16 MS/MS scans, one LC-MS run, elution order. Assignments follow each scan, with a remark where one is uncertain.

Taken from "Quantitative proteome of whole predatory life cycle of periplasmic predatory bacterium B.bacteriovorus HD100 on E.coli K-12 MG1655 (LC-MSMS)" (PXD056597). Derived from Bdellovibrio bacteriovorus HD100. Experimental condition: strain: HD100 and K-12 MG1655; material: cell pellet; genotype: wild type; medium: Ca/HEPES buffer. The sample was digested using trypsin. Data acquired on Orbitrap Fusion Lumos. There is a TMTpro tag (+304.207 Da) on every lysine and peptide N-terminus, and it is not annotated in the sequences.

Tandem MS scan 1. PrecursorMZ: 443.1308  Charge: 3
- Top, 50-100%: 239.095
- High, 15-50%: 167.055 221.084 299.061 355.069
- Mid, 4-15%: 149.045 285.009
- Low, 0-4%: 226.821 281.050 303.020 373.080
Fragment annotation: nothing assigned
Suggested sequence: not identified

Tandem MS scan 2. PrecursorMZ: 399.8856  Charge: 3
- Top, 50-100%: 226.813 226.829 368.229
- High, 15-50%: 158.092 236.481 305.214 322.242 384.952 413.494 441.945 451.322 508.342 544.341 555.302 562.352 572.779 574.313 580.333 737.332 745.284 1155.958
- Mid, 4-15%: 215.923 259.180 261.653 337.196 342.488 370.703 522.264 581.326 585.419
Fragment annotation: nothing assigned
Suggested sequence: unidentified

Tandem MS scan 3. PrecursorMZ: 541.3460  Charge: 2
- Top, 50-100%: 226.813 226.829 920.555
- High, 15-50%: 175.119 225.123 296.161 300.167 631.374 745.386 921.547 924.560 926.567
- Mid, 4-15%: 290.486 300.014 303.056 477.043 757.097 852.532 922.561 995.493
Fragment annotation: nothing assigned
Suggested sequence: no reliable match

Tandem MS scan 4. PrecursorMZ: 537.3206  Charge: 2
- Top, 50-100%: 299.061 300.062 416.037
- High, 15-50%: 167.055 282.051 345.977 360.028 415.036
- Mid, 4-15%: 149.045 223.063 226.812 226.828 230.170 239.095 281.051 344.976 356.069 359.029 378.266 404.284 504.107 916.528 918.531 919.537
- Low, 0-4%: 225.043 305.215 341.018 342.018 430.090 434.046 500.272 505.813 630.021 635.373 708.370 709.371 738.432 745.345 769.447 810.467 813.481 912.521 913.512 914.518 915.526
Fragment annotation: nothing assigned
Suggested sequence: none found

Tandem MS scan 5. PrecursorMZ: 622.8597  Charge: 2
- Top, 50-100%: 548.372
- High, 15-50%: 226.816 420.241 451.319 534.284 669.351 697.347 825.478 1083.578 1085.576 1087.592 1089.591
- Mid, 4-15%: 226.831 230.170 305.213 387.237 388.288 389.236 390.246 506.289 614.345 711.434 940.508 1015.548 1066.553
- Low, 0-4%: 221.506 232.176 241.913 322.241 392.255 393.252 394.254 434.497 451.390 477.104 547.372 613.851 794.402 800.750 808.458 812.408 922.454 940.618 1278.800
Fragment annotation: nothing assigned
Suggested sequence: none found

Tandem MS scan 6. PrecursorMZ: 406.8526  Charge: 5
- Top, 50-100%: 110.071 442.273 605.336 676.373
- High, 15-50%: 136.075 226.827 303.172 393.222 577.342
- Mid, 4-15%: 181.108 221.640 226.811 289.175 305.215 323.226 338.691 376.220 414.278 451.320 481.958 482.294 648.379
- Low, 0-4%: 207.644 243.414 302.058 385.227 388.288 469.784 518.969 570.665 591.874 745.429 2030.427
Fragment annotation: nothing assigned
Suggested sequence: none found

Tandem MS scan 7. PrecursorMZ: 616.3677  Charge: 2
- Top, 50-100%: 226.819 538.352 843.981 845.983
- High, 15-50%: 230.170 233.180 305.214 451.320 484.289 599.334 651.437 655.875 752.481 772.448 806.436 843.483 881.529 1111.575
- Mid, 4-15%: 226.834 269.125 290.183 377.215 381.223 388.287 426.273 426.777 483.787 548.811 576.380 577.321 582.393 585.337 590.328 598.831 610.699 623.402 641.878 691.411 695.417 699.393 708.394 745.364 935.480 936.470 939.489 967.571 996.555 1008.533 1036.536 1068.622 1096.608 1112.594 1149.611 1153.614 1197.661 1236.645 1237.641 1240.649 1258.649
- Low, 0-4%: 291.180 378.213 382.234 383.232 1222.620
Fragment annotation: nothing assigned
Suggested sequence: no peptide assigned
Part of the spectrum fits: KDDETLSK (3+), giving y1 451.32, y2 538.35, y3 651.44, y4 752.48, y5 881.53, b3 967.57, y6 996.56, b4 1096.61, y7 1111.58, b5 1197.66

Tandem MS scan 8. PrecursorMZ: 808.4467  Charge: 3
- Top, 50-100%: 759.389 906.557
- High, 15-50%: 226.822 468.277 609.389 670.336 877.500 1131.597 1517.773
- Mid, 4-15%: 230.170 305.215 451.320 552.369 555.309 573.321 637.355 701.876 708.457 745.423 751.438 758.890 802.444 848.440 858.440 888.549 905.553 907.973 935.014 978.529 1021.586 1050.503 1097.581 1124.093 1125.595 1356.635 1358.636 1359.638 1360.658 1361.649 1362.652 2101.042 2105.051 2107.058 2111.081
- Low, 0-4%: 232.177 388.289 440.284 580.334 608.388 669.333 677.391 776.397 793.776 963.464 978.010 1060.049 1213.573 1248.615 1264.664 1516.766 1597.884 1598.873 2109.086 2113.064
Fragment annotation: nothing assigned
Suggested sequence: none found

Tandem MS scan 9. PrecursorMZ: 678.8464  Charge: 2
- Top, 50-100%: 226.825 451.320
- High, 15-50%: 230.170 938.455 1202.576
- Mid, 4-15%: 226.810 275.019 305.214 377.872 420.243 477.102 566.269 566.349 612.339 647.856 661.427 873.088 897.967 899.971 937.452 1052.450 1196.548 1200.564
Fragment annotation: nothing assigned
Suggested sequence: unknown

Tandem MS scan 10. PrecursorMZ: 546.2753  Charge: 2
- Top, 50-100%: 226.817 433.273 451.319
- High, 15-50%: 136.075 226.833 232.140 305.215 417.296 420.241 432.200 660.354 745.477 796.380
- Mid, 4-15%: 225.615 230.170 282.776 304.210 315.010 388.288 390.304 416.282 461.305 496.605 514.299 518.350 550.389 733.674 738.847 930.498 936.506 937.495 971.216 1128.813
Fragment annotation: nothing assigned
Suggested sequence: no reliable match

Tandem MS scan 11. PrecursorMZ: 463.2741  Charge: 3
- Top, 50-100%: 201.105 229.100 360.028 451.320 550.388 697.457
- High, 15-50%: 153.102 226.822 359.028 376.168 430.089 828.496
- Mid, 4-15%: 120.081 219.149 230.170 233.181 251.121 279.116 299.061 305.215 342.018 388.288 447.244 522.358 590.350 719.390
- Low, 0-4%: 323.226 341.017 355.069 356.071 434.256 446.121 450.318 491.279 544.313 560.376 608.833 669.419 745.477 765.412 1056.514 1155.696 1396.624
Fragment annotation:
451.32 y1
522.36 y2
491.28 b2
590.35 b3
719.39 b4
120.08 imm F
305.22 tag ion
Suggested sequence: ADVEFAK - 0.80; other - 0.20

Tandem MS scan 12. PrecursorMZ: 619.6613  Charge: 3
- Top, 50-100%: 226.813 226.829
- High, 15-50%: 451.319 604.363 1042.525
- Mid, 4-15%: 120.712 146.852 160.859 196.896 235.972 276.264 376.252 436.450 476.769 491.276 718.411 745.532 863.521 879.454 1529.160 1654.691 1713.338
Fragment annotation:
879.45 y7
1042.53 y8
376.25 b1
491.28 b2
604.36 b3
718.41 b4
Suggested sequence: ADLNPYDESIFIR - 0.95
Calculated monoisotopic mass: 1855.9641 Da | Order taken from the database: D7-R13

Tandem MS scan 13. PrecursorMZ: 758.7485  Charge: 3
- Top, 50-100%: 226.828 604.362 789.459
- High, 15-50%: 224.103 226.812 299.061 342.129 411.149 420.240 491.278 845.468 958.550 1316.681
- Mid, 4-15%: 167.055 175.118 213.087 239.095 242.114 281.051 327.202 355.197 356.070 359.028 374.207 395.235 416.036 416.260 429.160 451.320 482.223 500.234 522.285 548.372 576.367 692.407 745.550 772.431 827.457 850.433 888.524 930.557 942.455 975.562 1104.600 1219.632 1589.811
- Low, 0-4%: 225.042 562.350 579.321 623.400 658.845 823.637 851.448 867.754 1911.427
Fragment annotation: nothing assigned
Suggested sequence: no reliable match

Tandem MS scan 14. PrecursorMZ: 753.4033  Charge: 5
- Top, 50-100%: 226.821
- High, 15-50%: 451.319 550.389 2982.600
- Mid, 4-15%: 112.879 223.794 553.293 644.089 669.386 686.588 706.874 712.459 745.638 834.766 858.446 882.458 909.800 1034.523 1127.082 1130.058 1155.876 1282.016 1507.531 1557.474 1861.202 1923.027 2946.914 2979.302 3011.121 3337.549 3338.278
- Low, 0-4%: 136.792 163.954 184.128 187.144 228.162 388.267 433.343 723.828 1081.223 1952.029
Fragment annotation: nothing assigned
Suggested sequence: no reliable match

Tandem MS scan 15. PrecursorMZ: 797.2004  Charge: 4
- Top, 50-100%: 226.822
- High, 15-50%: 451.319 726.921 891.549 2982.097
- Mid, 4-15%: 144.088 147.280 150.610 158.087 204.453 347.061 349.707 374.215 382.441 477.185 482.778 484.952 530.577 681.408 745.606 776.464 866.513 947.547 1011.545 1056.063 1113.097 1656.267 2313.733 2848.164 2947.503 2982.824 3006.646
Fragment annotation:
451.32 y1
681.41 y3
891.55 y5
726.92 b8^2
776.46 b9^2
1056.06 b14^2
1011.55 b13-H2O^2
Suggested sequence: EELAAAMKVEEETALAPIETK - 0.90
Calculated monoisotopic mass: 3184.7723 Da | Order taken from the database: E1-K8, E10-A14, L15-A16, P17-I18, E19-T20

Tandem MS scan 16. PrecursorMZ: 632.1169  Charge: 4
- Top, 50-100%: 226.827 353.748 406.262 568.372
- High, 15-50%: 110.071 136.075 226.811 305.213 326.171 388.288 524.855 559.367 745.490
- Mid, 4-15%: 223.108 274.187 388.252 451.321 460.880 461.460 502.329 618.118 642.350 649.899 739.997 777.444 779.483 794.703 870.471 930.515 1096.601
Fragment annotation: nothing assigned
Suggested sequence: no confident match